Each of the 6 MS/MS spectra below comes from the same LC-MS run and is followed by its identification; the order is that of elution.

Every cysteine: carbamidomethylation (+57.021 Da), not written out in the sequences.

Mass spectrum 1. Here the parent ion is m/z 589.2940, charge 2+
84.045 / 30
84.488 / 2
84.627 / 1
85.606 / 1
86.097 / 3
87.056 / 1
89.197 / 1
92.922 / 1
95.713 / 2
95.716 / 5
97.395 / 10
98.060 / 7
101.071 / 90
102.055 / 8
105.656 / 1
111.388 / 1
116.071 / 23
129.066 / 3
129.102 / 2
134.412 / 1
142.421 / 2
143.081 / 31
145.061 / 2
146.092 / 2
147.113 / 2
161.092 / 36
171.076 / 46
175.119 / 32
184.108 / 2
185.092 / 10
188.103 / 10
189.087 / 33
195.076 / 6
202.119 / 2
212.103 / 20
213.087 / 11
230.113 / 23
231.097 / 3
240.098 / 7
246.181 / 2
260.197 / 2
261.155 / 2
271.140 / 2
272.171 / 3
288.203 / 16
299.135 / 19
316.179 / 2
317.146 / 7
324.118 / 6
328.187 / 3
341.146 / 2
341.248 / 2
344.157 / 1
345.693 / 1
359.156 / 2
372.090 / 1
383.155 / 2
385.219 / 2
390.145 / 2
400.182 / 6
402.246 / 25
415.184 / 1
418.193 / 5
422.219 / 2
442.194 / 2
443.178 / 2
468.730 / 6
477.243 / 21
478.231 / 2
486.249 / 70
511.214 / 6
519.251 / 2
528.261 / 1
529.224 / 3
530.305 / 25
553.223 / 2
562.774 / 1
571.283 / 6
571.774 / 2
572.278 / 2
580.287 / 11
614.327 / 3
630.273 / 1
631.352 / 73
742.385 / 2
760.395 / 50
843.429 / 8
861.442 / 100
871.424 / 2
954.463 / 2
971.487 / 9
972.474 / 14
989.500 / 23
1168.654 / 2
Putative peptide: STQTETQNLR
Confidence in the match: 99%
Other contenders: none
Peak annotations: 175.12 = y1; 288.20 = y2; 402.25 = y3; 530.31 = y4; 631.35 = y5; 316.18 = y5^2; 760.40 = y6; 861.44 = y7; 989.50 = y8; 189.09 = b2; 317.15 = b3; 418.19 = b4; 385.22 = y3-NH3; 614.33 = y5-NH3; 742.39 = y6-H2O; 843.43 = y7-H2O; 422.22 = y7-H2O^2; 971.49 = y8-H2O; 972.47 = y8-NH3; 486.25 = y8-H2O^2; 171.08 = b2-H2O; 299.14 = b3-H2O; 400.18 = b4-H2O; 529.22 = b5-H2O; 630.27 = b6-H2O; 161.09 = a2; 580.29 = precursor-H2O^2; 202.12 = int TQ-CO; 212.10 = int TQ-H2O; 213.09 = int TE-H2O; 230.11 = int TQ; 231.10 = int TE; 341.15 = int QTE-H2O; 344.16 = int TQN; 359.16 = int QTE; 84.05 = imm(E-H2O); 86.10 = imm(L/I); 87.06 = imm(N); 101.07 = imm(Q); 102.06 = imm(E)

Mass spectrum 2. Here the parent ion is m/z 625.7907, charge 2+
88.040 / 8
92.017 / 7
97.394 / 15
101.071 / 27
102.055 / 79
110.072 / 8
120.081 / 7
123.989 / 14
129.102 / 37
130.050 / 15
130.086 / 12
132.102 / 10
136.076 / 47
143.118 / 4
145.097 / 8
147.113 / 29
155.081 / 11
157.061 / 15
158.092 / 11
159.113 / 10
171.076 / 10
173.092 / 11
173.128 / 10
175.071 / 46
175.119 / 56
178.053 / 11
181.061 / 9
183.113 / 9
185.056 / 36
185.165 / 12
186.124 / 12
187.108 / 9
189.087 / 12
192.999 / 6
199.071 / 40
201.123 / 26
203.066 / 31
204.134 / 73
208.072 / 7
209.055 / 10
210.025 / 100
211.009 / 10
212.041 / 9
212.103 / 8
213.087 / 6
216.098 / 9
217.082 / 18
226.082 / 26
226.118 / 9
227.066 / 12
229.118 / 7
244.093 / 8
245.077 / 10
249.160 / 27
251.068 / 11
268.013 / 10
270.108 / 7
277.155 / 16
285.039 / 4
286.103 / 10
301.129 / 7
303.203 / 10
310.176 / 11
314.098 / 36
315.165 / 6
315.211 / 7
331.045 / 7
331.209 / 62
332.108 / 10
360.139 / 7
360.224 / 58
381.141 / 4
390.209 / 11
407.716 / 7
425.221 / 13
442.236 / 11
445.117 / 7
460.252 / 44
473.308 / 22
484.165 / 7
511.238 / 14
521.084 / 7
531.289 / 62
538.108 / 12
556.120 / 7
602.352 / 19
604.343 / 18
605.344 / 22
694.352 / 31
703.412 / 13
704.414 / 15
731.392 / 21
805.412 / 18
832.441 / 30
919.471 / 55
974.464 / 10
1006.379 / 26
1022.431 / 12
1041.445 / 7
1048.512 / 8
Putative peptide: DSESTEEIGVGK
Confidence in the match: 99%
Other contenders: none
Peak annotations: 147.11 = y1; 204.13 = y2; 303.20 = y3; 360.22 = y4; 473.31 = y5; 602.35 = y6; 731.39 = y7; 832.44 = y8; 919.47 = y9; 1048.51 = y10; 203.07 = b2; 332.11 = b3; 129.10 = y1-H2O; 130.09 = y1-NH3; 186.12 = y2-H2O; 187.11 = y2-NH3; 407.72 = y8-H2O^2; 185.06 = b2-H2O; 314.10 = b3-H2O; 88.04 = a1; 175.07 = a2; 360.14 = int TEE; 102.06 = imm(E)

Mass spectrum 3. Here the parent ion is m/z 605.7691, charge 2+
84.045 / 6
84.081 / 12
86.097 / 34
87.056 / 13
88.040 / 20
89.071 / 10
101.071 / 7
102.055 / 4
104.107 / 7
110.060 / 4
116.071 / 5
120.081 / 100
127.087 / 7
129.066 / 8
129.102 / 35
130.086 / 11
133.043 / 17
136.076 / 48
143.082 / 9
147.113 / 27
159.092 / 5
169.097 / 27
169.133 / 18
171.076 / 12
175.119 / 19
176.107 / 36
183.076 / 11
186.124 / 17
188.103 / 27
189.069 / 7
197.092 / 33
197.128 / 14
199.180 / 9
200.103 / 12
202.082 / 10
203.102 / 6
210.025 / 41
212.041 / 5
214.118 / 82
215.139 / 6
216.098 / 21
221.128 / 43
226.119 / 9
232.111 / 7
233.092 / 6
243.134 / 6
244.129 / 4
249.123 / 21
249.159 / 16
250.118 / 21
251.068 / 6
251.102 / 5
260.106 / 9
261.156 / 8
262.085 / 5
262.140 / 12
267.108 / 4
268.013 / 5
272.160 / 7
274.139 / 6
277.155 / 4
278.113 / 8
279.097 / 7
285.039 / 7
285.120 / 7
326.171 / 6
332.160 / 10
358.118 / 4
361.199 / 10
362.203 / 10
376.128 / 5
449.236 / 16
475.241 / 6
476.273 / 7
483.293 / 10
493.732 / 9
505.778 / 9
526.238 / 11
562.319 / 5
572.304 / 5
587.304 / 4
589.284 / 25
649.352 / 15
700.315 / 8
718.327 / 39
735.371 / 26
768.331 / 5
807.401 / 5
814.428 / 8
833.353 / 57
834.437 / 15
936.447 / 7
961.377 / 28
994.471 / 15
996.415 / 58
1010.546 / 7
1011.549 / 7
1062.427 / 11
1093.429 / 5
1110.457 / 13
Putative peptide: VNYDENNWR at M+1
Confidence in the match: 99%
Other contenders: none
Peak annotations: 175.12 = y1; 361.20 = y2; 475.24 = y3; 589.28 = y4; 718.33 = y5; 833.35 = y6; 996.42 = y7; 1110.46 = y8; 214.12 = b2; 700.32 = y5-H2O; 1093.43 = y8-NH3; 197.09 = b2-NH3; 186.12 = a2; 84.05 = imm(E-H2O); 87.06 = imm(N); 88.04 = imm(D); 102.06 = imm(E); 136.08 = imm(Y); 159.09 = imm(W)

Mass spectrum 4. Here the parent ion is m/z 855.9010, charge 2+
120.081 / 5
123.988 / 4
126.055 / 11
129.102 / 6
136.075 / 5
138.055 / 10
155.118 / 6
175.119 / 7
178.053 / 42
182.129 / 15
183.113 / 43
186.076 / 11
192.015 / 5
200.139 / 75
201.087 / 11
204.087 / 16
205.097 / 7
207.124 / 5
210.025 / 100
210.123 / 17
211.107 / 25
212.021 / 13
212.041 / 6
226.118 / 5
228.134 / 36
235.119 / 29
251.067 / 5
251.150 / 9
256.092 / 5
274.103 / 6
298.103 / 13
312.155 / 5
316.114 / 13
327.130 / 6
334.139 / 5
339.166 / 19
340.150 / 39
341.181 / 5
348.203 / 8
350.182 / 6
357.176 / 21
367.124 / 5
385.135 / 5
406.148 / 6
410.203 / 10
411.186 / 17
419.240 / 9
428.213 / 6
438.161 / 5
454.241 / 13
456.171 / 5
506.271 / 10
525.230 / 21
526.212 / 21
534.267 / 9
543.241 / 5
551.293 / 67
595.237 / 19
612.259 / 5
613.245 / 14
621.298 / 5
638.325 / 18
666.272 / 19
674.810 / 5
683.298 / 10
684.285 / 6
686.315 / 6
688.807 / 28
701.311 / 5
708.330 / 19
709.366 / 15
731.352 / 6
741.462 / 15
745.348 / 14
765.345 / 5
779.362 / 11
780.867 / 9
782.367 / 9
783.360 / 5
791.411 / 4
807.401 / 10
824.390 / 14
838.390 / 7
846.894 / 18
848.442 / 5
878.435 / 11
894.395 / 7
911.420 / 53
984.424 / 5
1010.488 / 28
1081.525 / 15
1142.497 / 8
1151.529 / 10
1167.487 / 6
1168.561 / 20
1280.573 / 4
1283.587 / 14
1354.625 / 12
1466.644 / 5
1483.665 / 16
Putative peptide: QVEADSAVSDASPHIAN
Confidence in the match: 99%
Other contenders: none
Peak annotations: 454.24 = y4; 551.29 = y5; 638.33 = y6; 709.37 = y7; 824.39 = y8; 911.42 = y9; 1010.49 = y10; 1081.53 = y11; 1168.56 = y12; 1283.59 = y13; 1354.63 = y14; 1483.67 = y15; 228.13 = b2; 357.18 = b3; 428.21 = b4; 543.24 = b5; 701.31 = b7; 534.27 = y5-NH3; 621.30 = y6-NH3; 894.40 = y9-NH3; 1151.53 = y12-NH3; 1466.64 = y15-NH3; 210.12 = b2-H2O; 211.11 = b2-NH3; 339.17 = b3-H2O; 340.15 = b3-NH3; 410.20 = b4-H2O; 411.19 = b4-NH3; 525.23 = b5-H2O; 526.21 = b5-NH3; 612.26 = b6-H2O; 613.25 = b6-NH3; 683.30 = b7-H2O; 684.29 = b7-NH3; 782.37 = b8-H2O; 984.42 = b10-H2O; 1142.50 = b12-H2O; 688.81 = b14-H2O^2; 745.35 = b15-H2O^2; 780.87 = b16-H2O^2; 200.14 = a2; 846.89 = precursor-H2O^2; 201.09 = int EA; 207.12 = int PH-CO; 235.12 = int PH; 251.15 = int HI; 256.09 = int ADS-H2O; 274.10 = int ADS; 298.10 = int EAD-H2O; 316.11 = int EAD; 348.20 = int PHI; 419.24 = int PHIA

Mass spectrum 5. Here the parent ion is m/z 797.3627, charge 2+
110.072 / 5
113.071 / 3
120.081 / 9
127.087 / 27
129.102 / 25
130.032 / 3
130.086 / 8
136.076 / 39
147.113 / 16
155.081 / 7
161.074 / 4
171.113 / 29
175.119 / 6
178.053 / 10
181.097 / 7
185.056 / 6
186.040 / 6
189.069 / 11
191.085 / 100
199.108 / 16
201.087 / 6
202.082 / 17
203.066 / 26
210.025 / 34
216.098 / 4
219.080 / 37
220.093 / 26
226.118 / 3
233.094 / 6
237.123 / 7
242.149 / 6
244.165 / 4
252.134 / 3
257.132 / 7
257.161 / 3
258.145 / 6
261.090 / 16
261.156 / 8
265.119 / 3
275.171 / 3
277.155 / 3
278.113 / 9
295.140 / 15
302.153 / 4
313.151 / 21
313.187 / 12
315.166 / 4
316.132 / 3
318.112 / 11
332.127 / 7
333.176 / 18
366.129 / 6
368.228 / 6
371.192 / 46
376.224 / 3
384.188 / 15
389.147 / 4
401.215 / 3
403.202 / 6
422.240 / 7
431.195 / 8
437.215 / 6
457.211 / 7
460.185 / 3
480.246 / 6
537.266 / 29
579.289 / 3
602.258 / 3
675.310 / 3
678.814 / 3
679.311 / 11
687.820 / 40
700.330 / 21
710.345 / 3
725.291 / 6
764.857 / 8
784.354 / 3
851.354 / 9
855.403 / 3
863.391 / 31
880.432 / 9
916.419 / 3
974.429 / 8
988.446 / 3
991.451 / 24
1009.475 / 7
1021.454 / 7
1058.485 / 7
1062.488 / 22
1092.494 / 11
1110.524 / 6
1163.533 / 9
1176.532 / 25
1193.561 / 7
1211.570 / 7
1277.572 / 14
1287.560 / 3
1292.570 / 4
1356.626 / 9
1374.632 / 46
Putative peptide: M(ox)APTNAQYYGFGEK at M+1
Confidence in the match: 90%
Other contenders: none
Peak annotations: 147.11 = y1; 333.18 = y3; 480.25 = y4; 537.27 = y5; 700.33 = y6; 863.39 = y7; 991.45 = y8; 1062.49 = y9; 1176.53 = y10; 1277.57 = y11; 1374.63 = y12; 687.82 = y12^2; 219.08 = b2; 316.13 = b3; 602.26 = b6; 129.10 = y1-H2O; 130.09 = y1-NH3; 258.15 = y2-H2O; 315.17 = y3-H2O; 974.43 = y8-NH3; 1356.63 = y12-H2O; 678.81 = y12-H2O^2; 679.31 = y12-NH3^2; 155.08 = b2-CH4SO; 252.13 = b3-CH4SO; 191.09 = a2; 764.86 = precursor-CH4SO^2; 171.11 = int PT-CO; 181.10 = int PT-H2O; 199.11 = int PT; 216.10 = int TN; 295.14 = int PTN-H2O; 313.15 = int PTN; 384.19 = int APTN; 675.31 = int PTNAQY; 120.08 = imm(F); 136.08 = imm(Y)

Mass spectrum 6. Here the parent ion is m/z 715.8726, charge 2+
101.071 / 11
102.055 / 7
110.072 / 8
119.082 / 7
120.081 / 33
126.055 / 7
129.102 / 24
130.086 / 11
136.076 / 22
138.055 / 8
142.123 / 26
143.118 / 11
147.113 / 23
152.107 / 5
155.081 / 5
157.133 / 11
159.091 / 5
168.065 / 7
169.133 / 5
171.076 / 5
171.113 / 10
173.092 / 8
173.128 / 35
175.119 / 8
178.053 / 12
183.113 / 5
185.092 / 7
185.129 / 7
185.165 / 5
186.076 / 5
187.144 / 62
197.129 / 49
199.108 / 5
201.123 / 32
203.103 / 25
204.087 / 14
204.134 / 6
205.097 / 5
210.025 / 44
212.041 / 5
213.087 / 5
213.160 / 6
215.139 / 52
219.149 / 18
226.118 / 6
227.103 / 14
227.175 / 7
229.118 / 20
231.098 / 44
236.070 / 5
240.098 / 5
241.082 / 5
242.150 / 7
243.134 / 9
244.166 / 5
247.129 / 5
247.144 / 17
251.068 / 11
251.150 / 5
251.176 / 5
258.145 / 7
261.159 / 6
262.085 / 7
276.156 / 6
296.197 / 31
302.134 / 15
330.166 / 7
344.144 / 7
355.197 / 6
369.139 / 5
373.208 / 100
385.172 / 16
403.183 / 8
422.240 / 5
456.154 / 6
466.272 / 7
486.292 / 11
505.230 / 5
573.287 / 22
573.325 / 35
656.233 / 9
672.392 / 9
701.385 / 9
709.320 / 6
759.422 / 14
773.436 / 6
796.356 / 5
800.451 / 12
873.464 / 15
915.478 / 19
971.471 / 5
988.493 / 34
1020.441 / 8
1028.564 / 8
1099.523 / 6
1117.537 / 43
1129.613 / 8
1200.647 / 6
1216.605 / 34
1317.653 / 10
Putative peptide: ITVEDNSVSLPEK
Confidence in the match: 99%
Other contenders: none
Peak annotations: 147.11 = y1; 276.16 = y2; 373.21 = y3; 486.29 = y4; 573.33 = y5; 672.39 = y6; 759.42 = y7; 873.46 = y8; 988.49 = y9; 1117.54 = y10; 1216.61 = y11; 1317.65 = y12; 215.14 = b2; 129.10 = y1-H2O; 130.09 = y1-NH3; 258.15 = y2-H2O; 355.20 = y3-H2O; 971.47 = y9-NH3; 1099.52 = y10-H2O; 197.13 = b2-H2O; 296.20 = b3-H2O; 187.14 = a2; 330.17 = int TVE; 344.14 = int VED; 102.06 = imm(E)

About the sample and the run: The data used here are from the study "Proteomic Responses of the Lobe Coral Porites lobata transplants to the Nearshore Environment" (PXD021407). Sample from Porites lobata. Reciprocal transplant experiment with lobe coral colonies from a polluted nearshore site and a less polluted offshore site, testing whether the populations are locally adapted. Fragments of three colonies per population were back- or cross-transplanted for 30 days (4 origin-by-site treatments) and the coral host proteome was compared. Recorded for this sample: material: coral fragment; extract: host S9 post-mitochondrial protein fraction, tryptic digest. Enzyme used for proteolysis: trypsin. Note that the data were acquired on Q Exactive with HCD fragmentation.